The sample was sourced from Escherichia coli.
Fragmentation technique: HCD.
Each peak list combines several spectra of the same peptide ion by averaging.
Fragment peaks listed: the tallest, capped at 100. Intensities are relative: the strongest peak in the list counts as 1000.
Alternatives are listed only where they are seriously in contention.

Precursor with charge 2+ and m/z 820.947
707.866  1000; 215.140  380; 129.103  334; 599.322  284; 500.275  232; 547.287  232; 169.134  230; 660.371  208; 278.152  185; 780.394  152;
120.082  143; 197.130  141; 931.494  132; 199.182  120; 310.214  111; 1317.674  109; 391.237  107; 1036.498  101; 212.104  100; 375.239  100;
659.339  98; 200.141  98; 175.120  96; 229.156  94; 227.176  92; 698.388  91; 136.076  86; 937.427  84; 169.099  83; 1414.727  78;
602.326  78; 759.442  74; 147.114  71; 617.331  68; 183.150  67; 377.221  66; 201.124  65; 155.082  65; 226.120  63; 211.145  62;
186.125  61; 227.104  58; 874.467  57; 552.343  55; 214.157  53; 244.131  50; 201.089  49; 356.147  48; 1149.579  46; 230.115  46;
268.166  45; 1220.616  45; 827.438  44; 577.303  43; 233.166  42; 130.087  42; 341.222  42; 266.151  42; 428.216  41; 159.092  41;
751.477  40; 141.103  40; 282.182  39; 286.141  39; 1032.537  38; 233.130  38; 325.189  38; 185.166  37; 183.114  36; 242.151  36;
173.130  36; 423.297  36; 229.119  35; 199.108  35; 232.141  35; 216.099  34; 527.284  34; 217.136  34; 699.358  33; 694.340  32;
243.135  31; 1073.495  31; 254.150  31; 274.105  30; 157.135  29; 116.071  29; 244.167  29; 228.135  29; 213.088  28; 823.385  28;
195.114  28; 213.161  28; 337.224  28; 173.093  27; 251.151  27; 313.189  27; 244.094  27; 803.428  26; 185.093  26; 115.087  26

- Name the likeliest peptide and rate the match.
  ILPPAIVNEMVMTGR
Estimated confidence: 99%

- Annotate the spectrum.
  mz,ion
175.12,y1+
232.14,y2+
694.34,y6+
823.39,y7+
937.43,y8+
1036.50,y9+
1149.58,y10+
1220.62,y11+
1317.67,y12+
659.34,y12++
1414.73,y13+
707.87,y13++
227.18,b2+
699.36,y13-NH3++
199.18,a2+
266.15,internal-PPA
282.18,internal-PAI

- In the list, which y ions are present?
  y1, y2, y6, y7, y8, y9, y10, y11, y12 and y13.

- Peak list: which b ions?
  b2.

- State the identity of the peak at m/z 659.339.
  It is y12++ at m/z 659.339: the last 12 residues (PAIVNEMVMTGR), charge 2+.